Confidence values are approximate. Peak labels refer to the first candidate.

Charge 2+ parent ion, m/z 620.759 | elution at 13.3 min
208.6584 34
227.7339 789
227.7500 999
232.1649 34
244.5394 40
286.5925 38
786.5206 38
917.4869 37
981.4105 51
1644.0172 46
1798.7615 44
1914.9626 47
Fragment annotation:
- 981.4105: y10
Proposed peptide: MQDGSADSSQSK [tentative]
Observed mass: 1239.503 Da

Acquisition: Digestion protease: trypsin. Ions fragmented via HCD.